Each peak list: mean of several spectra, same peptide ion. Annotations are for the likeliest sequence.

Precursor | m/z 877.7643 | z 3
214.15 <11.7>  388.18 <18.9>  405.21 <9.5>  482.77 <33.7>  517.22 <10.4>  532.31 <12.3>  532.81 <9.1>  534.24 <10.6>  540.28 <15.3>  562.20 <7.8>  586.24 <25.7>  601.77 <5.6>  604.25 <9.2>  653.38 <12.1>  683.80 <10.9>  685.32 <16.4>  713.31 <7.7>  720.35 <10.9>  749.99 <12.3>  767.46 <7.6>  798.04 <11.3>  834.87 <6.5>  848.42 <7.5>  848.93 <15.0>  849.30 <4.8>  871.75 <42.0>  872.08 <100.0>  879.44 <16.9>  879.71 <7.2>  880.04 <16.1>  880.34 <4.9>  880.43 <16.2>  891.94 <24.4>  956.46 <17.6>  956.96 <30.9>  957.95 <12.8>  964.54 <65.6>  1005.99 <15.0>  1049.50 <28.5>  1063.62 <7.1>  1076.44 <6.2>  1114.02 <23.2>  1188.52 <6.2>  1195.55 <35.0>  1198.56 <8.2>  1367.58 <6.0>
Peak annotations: y4 540.28, y5 653.38, y8 964.54, y8++ 482.77, y9 1063.62, y9++ 532.31, y15++ 848.42, y16++ 891.94, y17++ 956.46, y18++ 1005.99, y19++ 1049.50, y20++ 1114.02, y21++ 1195.55, b3 405.21, b4 534.24, b6 720.35, b3-NH3 388.18, b4-NH3 517.22, b5-NH3 604.25, a2 214.15, parent-H2O+++ 871.75, parent-NH3+++ 872.08, y9++ isotope 532.81, y15++ isotope 848.93, y17++ isotope 956.96
Sequences that fit:
* QIYESVESATEESDVPTLIVHER (prob. 0.99)
Calculated mass: 2630.2712 Da | Share of listed intensity explained: 73% | Backbone bonds with an ion: 11 of 22 | Stretches of unproven order: Q1-I2, A9-D14, P16-L18, V20-R23

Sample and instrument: The sample derives from Zea mays. Fragmentation was done with CID.